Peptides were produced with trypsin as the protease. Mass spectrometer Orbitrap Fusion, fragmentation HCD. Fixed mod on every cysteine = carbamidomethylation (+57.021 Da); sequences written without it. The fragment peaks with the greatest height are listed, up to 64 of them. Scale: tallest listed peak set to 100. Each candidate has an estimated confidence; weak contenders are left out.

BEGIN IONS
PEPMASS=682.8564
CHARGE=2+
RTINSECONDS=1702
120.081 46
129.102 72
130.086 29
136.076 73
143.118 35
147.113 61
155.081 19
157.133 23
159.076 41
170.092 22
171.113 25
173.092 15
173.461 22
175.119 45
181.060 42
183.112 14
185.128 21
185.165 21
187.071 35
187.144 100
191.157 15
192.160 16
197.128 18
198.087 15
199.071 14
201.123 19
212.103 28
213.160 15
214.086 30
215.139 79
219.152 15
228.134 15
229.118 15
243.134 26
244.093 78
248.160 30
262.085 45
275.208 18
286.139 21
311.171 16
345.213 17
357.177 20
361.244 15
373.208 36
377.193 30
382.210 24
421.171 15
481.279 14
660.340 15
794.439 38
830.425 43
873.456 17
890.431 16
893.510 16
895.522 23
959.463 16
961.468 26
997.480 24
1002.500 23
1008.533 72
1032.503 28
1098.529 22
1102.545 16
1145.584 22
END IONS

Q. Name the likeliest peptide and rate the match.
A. DAGLDVYEQVKK
Assignment confidence: 0.99
Alternatives: none

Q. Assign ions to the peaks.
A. y(1) = 147.11, y(2) = 275.21, y(6) = 794.44, y(7) = 893.51, y(8) = 1008.53, b(2) = 187.07, b(3) = 244.09, b(4) = 357.18, y(1)-H2O = 129.10, y(1)-NH3 = 130.09, a(2) = 159.08, int(GLD) = 286.14, int(YEQ) = 421.17, Y immonium = 136.08

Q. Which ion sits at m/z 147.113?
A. Ion: y(1). m/z: 147.113. Corresponds to the last residue (K), charge 1+.

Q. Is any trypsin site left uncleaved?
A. 1 missed, following K11.

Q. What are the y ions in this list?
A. y1, y2, y6, y7 and y8.

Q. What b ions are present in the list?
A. b2, b3 and b4.